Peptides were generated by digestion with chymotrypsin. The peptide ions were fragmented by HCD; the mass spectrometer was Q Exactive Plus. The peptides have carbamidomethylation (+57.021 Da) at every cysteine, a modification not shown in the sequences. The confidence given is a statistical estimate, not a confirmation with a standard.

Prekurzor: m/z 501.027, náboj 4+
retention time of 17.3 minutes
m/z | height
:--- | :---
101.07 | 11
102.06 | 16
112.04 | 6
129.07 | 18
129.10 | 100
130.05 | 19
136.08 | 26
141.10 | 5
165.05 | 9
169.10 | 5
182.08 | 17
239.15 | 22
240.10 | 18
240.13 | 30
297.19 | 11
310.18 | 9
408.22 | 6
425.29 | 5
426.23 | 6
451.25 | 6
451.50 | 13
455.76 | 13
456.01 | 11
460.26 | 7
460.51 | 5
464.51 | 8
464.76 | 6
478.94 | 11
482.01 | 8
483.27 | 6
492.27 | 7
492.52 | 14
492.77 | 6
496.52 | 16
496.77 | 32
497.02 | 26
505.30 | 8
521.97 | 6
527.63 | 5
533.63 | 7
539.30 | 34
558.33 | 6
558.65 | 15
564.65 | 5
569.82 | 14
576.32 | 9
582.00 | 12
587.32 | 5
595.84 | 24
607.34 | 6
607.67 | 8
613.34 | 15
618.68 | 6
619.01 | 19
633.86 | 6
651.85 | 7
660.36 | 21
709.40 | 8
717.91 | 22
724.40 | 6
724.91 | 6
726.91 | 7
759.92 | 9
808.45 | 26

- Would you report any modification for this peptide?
  Yes: acetylation on the N-terminus.

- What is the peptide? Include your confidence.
  1) [Acetyl]-SQKPAKEGPRLSKNQKY (99%)

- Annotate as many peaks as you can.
  182.08	y1
310.18	y2
595.84	y10 2+
660.36	y11 2+
724.40	y12 2+
759.92	y13 2+
808.45	y14 2+
539.30	y14 3+
582.00	y15 3+
130.05	b1
607.34	b16 3+
587.32	y10-NH3 2+
240.10	b2-H2O
102.06	a1
496.52	prec-H2O 4+
496.77	prec-NH3 4+
297.19	int(KPA)
425.29	int(KPAK)
426.23	int(PAKE)
101.07	imm Q
136.08	imm Y
497.02	prec-NH3 4+ 13C
607.67	b16 3+ 13C

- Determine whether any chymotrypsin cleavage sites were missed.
  1 (after L11).